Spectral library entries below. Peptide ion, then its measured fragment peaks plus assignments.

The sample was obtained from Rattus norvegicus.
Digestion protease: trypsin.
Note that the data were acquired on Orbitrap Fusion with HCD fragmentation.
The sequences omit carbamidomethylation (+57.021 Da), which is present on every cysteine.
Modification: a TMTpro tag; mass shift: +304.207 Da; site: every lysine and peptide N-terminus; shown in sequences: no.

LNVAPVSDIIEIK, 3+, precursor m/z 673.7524
169.134 22 internal-PV-CO
197.129 18 internal-PV
199.181 3 internal-II-CO
201.124 2
203.067 3 internal-SD
215.140 6 internal-IE-CO
227.176 2 internal-II
230.171 8
233.181 2
243.134 6 internal-IE
266.151 5 internal-PVS-H2O
284.161 6 internal-PVS
305.215 7 intact tag
316.151 3 internal-SDI
316.209 5
351.728 11
381.178 19
390.304 3 a1
399.188 32 internal-PVSD
399.203 1
400.255 5
418.299 14 b1
451.321 47 y1
470.226 2
484.278 4
504.348 2 a2
512.273 3 internal-PVSDI
531.339 1
532.343 35 b2
564.406 27 y2
603.416 11 a3
631.411 50 b3
675.436 5 y3-H2O
693.448 20 y3
701.444 5
702.448 100 b4
806.531 10 y4
870.575 2 a6
898.569 4 b6
1100.629 19 b8
Confidence in the match: confident, 99%